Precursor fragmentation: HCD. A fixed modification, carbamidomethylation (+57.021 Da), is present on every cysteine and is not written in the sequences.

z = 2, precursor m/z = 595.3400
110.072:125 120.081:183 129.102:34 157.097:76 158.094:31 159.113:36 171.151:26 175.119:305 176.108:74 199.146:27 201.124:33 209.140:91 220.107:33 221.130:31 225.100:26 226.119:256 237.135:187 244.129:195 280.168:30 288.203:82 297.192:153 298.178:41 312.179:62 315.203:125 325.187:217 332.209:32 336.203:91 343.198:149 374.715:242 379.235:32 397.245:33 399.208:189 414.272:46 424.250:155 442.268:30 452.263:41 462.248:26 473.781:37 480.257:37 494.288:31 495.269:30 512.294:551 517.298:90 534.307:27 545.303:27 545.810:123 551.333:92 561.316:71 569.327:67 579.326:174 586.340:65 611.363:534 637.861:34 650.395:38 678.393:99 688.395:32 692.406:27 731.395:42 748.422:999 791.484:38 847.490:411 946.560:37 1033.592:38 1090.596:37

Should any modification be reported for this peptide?
No reportable modification.

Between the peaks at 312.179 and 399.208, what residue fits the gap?
Gap of 87.029 observed, consistent with residue mass 87.032 for serine (S).

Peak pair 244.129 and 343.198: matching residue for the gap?
The residue matching the gap of 99.069 is valine (V), residue mass 99.068.

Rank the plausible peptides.
- VGSVVHVLSHR	0.90

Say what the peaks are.
m/z 175.119: y1
m/z 312.179: y2
m/z 399.208: y3
m/z 512.294: y4
m/z 611.363: y5
m/z 748.422: y6
m/z 374.715: y6++
m/z 847.490: y7
m/z 424.250: y7++
m/z 946.560: y8
m/z 473.781: y8++
m/z 1033.592: y9
m/z 517.298: y9++
m/z 545.810: y10++
m/z 157.097: b2
m/z 244.129: b3
m/z 343.198: b4
m/z 442.268: b5
m/z 579.326: b6
m/z 678.393: b7
m/z 791.484: b8
m/z 158.094: y1-NH3
m/z 494.288: y4-H2O
m/z 495.269: y4-NH3
m/z 731.395: y6-NH3
m/z 226.119: b3-H2O
m/z 325.187: b4-H2O
m/z 561.316: b6-H2O
m/z 129.102: a2
m/z 315.203: a4
m/z 414.272: a5
m/z 551.333: a6
m/z 650.395: a7
m/z 586.340: p-H2O++
m/z 171.151: internal VV-CO
m/z 199.146: internal VV
m/z 201.124: internal LS
m/z 209.140: internal VH-CO
m/z 225.100: internal SH
m/z 237.135: internal VH
m/z 336.203: internal VVH
m/z 110.072: imm H